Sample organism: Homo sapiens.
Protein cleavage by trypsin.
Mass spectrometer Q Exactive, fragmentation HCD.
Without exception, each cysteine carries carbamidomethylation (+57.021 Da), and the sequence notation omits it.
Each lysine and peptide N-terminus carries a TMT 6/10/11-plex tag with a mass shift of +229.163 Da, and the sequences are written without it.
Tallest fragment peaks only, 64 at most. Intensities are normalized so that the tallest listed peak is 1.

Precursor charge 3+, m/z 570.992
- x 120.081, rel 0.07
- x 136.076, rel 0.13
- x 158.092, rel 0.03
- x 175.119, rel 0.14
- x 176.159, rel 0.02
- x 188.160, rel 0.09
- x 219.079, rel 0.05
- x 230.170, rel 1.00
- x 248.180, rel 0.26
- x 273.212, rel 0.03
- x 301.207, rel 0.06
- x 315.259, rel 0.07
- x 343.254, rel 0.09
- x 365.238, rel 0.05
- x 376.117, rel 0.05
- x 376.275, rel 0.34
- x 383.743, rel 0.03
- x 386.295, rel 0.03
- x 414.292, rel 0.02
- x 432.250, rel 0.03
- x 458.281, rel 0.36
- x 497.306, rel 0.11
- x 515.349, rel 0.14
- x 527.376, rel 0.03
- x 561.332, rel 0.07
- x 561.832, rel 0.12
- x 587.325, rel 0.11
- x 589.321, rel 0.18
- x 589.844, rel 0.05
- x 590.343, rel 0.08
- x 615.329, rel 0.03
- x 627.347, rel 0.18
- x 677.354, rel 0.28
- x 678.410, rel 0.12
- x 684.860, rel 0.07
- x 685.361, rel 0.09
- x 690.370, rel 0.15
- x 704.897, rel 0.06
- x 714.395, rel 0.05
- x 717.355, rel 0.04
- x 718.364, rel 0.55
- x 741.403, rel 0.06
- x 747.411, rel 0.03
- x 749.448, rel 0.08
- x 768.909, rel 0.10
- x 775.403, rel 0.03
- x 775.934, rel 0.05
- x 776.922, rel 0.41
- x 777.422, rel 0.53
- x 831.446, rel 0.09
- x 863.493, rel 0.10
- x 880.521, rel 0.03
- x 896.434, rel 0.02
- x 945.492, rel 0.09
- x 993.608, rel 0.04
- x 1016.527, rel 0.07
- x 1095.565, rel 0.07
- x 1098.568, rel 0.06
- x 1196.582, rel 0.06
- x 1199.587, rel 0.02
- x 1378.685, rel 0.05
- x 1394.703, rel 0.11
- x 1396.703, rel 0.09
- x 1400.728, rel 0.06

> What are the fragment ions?
136.08 is imm Y | 230.17 is intact tag | 315.26 is a1 | 343.25 is b1 | 376.12 is internal DME | 376.28 is y1 | 383.74 is y4²⁺ | 432.25 is y5-NH3²⁺ | 458.28 is b2 | 497.31 is y6²⁺ | 515.35 is y2-NH3 | 561.33 is a3 | 561.83 is y7²⁺ | 589.32 is b3 | 627.35 is y8²⁺ | 678.41 is y3-NH3 | 684.86 is y9²⁺ | 685.36 is y9²⁺ 13C | 690.37 is a4 | 718.36 is b4 | 749.45 is y4-NH3 | 831.45 is b5 | 863.49 is y5-NH3 | 880.52 is y5 | 945.49 is b6 | 993.61 is y6 | 1016.53 is b7

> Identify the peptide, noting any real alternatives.
1. LDMEINAYRK: confident

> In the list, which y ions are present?
y1, y4, y5, y6, y7, y8 and y9.

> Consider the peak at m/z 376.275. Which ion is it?
That peak, m/z 376.275, is y1: the last residue (K), charge 1+.